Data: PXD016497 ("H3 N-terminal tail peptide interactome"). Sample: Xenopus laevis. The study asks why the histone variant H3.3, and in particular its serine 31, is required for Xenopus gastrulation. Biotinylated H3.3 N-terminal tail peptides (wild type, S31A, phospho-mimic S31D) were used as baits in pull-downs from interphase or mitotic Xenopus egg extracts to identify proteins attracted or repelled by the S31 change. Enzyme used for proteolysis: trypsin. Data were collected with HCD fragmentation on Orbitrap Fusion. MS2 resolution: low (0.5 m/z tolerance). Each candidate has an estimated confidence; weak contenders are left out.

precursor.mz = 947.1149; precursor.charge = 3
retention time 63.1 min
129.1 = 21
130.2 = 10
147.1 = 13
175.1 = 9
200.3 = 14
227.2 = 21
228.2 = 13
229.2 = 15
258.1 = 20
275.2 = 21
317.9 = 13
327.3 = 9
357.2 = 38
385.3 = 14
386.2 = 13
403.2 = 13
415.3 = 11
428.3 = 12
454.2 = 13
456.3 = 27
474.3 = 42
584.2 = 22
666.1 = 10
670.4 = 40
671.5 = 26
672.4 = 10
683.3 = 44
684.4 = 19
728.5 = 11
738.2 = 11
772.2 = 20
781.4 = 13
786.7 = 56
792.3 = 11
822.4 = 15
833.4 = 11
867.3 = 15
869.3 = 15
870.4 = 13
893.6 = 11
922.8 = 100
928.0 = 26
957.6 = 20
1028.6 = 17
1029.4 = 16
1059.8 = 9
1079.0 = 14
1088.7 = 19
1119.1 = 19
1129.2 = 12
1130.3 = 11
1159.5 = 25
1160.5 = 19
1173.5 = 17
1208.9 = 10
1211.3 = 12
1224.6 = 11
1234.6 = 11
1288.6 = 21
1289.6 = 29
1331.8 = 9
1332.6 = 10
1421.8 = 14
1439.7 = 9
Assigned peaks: y1 at 147.1, y2 at 275.2, y3 at 403.2, y4 at 474.3, y6 at 670.4, y9 at 1028.6, y10 at 1159.5, y11 at 1288.6, y19(2+) at 1079.0, b2 at 229.2, b3 at 357.2, b5 at 584.2, b6 at 683.3, y1-H2O at 129.1, y2-NH3 at 258.1, y7-NH3 at 781.4, a4 at 428.3, b4 or y4-H2O at 456.3, b6 iso1 at 684.4, y10 iso1 at 1160.5
Match: VEQVQVPEPESSELEMDDQPVAQQK (99%)
Modified residues: none; Chemical formula: C119H191N31O47S; Calculated monoisotopic mass: 2838.3229 Da; Intensity explained: 38%; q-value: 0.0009; Organism: Xenopus laevis; Precursor neutral mass: 2838.323 Da; Order taken from the database: V1-E2, V4-Q5, P7-L14, D17-Q19, P20-V21